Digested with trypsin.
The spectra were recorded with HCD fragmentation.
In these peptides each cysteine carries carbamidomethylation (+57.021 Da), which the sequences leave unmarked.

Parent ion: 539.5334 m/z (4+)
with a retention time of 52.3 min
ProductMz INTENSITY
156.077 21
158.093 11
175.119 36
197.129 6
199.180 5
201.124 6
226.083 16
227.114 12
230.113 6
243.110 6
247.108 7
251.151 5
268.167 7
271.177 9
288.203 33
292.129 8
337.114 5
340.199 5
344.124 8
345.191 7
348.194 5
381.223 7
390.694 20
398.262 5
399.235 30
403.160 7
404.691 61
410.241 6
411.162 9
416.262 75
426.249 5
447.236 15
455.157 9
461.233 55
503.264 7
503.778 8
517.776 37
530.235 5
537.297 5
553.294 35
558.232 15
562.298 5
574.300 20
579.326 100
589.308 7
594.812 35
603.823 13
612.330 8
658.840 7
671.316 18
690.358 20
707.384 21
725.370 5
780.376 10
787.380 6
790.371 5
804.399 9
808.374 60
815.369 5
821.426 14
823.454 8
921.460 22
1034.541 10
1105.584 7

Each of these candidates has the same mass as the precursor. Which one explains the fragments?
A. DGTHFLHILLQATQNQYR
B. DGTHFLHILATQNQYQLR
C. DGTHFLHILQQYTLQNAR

(B)

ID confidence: firm
Fragment ions: 158.093 (y1-17) | 175.119 (y1) | 230.113 (TQ internal) | 243.110 (QN internal) | 251.151 (LH internal) | 271.177 (y2-17) | 288.203 (y2) | 292.129 (QY internal) | 399.235 (y3-17) | 404.691 (b7^2+) | 411.162 (b4) | 416.262 (y3) | 461.233 (b8^2+) | 517.776 (b9^2+) | 530.235 (a5) | 553.294 (b10^2+) | 558.232 (b5) | 562.298 (y4-17) | 579.326 (y4) | 594.812 (b11-18^2+) | 603.823 (b11^2+) | 658.840 (b12-18^2+) | 671.316 (b6) | 690.358 (y5-17) | 707.384 (y5) | 780.376 (a7) | 790.371 (b7-18) | 804.399 (y6-17) | 808.374 (b7) | 821.426 (y6) | 921.460 (b8) | 1034.541 (b9) | 1105.584 (b10)